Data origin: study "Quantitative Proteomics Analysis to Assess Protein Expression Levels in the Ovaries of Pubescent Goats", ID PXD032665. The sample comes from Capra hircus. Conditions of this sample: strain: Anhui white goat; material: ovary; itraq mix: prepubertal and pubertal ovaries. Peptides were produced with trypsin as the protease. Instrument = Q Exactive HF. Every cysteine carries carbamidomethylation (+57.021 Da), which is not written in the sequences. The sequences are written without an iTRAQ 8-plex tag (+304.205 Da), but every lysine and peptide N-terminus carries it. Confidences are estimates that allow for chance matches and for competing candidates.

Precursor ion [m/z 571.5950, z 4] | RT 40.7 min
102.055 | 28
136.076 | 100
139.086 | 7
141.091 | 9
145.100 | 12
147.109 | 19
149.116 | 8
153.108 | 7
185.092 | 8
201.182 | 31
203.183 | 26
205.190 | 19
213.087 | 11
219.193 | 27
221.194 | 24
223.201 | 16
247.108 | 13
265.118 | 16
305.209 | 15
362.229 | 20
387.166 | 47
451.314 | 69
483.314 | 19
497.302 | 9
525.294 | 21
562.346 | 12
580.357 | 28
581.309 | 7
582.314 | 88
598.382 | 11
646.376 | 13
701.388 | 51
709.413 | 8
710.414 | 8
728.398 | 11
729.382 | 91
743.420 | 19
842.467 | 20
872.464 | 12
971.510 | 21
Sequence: DIKPDNLLLDSK
Estimated confidence: high, 90%
Modifications: only the fixed ones; Molecular formula: C81[13C]21H175N24[15N]3O30; Calculated monoisotopic mass: 2282.3614 Da; Share of listed intensity explained: 13%; Bonds covered: 3 of 11; Observed mass: 2282.351 Da
What each peak is:
- y1, 451.314
- b3^2, 483.314
- b5-H2O^2, 580.357
- b6^2, 646.376